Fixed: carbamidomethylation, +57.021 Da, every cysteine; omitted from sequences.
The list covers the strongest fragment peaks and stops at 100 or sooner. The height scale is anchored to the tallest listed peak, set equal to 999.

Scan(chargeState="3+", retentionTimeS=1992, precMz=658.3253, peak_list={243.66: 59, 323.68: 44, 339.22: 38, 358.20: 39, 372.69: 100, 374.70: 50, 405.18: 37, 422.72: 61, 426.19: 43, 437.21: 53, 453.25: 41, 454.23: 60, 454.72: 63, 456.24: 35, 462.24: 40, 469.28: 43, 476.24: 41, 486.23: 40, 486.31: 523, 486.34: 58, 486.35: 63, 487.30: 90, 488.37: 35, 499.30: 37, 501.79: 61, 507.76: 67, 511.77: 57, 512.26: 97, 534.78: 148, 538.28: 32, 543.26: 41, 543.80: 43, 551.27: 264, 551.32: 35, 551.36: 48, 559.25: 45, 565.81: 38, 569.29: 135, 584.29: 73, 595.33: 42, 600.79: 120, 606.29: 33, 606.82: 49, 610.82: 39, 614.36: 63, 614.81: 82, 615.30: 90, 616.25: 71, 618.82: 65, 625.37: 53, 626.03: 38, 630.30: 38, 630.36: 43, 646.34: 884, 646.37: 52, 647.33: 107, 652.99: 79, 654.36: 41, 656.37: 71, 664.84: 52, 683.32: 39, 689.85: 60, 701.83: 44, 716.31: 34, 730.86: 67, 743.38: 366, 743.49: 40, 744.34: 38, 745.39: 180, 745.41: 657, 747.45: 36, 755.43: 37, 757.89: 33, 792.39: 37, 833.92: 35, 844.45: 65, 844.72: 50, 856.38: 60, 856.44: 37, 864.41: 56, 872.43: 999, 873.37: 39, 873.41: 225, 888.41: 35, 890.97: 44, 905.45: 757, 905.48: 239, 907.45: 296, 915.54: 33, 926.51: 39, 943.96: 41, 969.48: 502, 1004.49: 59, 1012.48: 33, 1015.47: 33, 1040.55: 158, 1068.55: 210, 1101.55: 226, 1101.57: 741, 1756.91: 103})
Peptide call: SELRQEEPVCVCPTLR 0.99
Modifications: only the fixed ones; Molecular formula: C81H137N25O28S2; Calculated monoisotopic mass: 1971.9506 Da; Precursor error: +1.7 ppm; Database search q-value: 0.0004; Observed mass: 1971.954 Da; Specificity: one end was not made by the enzyme; Order taken from the database: S1-E2, L3-E6, P13-R16
Annotated peaks: 243.66 is y4^2+, 323.68 is y5^2+, 469.28 is y4-17, 476.24 is b8-18^2+, 486.31 is y4, 534.78 is b9^2+, 543.26 is int. RQEE, 551.27 is y9^2+, 606.29 is b10-17^2+, 646.34 is y5, 743.38 is b6, 744.34 is b12^2+, 745.41 is y6, 872.43 is b7, 888.41 is y7-17, 905.45 is y7, 969.48 is b8, 1004.49 is y8, 1040.55 is a9, 1068.55 is b9, 1101.55 is y9, 1756.91 is y14

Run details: The sample was prepared from Arabidopsis thaliana. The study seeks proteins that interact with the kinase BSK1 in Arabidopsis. Sample conditions: material: seedlings; time: 10 days; extract: anti-GFP immunoprecipitation. Peptides were generated by digestion with trypsin. Acquired on timsTOF Pro with CID.